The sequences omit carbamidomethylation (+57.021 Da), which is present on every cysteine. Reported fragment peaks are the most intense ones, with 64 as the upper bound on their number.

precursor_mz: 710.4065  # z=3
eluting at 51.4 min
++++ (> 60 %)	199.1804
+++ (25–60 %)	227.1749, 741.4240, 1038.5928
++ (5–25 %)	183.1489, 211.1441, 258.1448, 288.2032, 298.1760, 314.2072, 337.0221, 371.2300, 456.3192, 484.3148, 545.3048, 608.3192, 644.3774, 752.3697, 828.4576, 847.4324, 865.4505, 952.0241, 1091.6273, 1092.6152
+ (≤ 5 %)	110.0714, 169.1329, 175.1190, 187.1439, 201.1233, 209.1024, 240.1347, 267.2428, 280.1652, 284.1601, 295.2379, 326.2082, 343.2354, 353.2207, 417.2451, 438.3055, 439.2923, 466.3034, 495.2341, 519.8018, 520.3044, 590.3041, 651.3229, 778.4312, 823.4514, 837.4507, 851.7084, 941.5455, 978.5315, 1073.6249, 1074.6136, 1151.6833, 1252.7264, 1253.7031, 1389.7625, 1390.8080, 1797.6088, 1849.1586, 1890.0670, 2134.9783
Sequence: LLSGLGQAHTLPLSPVQELR (high)
Precursor error: -1.3 ppm; Matched intensity: 83%; Cleavages seen: 15 of 19; Source protein: Ras and Rab interactor 1 (RIN1, Q13671); Protein positions: 588-607; Species: Homo sapiens; Precursor neutral mass: 2128.198 Da
Interpreted peaks: 110.0714 = H immonium; 175.1190 = y1; 183.1489 = internal LP-CO; 199.1804 = a2; 201.1233 = internal LS; 209.1024 = internal AH; 211.1441 = internal LP; 227.1749 = b2; 240.1347 = internal LSG-H2O; 258.1448 = internal LSG; 280.1652 = internal PLS-H2O; 284.1601 = internal SPV; 288.2032 = y2; 298.1760 = internal PLS; 314.2072 = b3; 343.2354 = a4; 353.2207 = b4-H2O; 371.2300 = b4; 417.2451 = y3; 456.3192 = a5; 466.3034 = b5-H2O; 484.3148 = b5; 519.8018 = y9^2; 520.3044 = y9^2 M+1; 545.3048 = y4; 644.3774 = y5; 741.4240 = y6; 823.4514 = y15^2; 828.4576 = y7; 941.5455 = y8; 952.0241 = y18^2; 978.5315 = b10; 1038.5928 = y9; 1073.6249 = b11-H2O; 1091.6273 = b11; 1151.6833 = y10; 1252.7264 = y11

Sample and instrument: Sample organism: Homo sapiens. Ion dissociation was performed by HCD.